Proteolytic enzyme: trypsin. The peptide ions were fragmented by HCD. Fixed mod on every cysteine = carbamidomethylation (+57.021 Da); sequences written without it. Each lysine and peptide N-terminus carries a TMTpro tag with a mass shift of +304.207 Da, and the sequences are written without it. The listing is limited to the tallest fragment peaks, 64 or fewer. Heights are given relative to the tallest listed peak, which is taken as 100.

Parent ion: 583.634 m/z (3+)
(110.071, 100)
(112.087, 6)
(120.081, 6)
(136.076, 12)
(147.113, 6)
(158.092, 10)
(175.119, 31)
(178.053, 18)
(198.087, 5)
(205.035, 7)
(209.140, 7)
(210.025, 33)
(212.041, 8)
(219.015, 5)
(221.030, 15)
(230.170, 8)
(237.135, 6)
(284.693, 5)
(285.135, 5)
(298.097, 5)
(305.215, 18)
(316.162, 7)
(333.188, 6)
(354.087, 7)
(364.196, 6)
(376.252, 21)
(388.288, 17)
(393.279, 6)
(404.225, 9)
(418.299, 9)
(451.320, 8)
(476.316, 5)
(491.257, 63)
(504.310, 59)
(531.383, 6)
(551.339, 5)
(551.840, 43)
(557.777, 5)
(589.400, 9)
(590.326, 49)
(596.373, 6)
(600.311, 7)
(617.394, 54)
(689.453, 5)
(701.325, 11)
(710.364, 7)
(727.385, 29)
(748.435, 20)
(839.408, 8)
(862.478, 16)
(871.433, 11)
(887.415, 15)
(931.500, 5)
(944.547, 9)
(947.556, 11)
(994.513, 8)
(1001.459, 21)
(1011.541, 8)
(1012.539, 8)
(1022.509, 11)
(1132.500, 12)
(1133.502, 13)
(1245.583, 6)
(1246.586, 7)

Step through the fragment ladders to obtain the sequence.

Precursor neutral mass is 1747.880 Da (m/z 583.634, charge state 3+).

y series read C-terminus first; origin at water plus a proton (19.018):
y1 175.119: +156.101 = R
y3 333.188: +158.069 = a gap (could be A + S, or G + T, in either order)
y4 404.225: +71.037 = A
y5 491.257: +87.032 = S
y6 590.326: +99.069 = V
y7 727.385: +137.059 = H
y8 887.415: +160.030 = C(+57.02)
y9 1001.459: +114.044 = N
y10 1132.500: +131.041 = M
y11 1245.583: +113.083 = L/I
From the final y ion to the full peptide (MH+): 503.30 = a gap (could be A + Q, after taking off the terminal +304.21, in either order)

The b ladder begins at 1.007 (a proton) and is read from the N-terminus:
b1 376.252: +375.245 = A with the terminal +304.21
b2 504.310: +128.058 = Q
b3 617.394: +113.084 = L/I
b4 748.435: +131.041 = M
b5 862.478: +114.043 = N
b6 1022.509: +160.031 = C(+57.02)

Result: AQLMNCHVSA{158.069}R, incomplete where a mass is shown. Read L as L or I.

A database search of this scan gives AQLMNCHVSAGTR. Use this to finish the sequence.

- GT: calculated 158.069, observed 158.069
Its calculated mass is 1747.878 Da, and the precursor gives 1747.880.

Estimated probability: 99%
Fragment matches: 110.071 (imm. H); 112.087 (imm. R-NH3); 158.092 (y1-NH3); 175.119 (y1); 209.140 (internal HV-CO); 237.135 (internal HV); 298.097 (internal CH); 305.215 (tag ion); 316.162 (y3-NH3); 333.188 (y3); 364.196 (y7(2+)); 376.252 (b1); 404.225 (y4); 476.316 (a2); 491.257 (y5); 504.310 (b2); 589.400 (a3); 590.326 (y6); 617.394 (b3); 710.364 (y7-NH3); 727.385 (y7); 748.435 (b4); 862.478 (b5); 887.415 (y8); 994.513 (a6); 1001.459 (y9); 1022.509 (b6); 1132.500 (y10); 1133.502 (y10 isotope); 1245.583 (y11); 1246.586 (y11 isotope)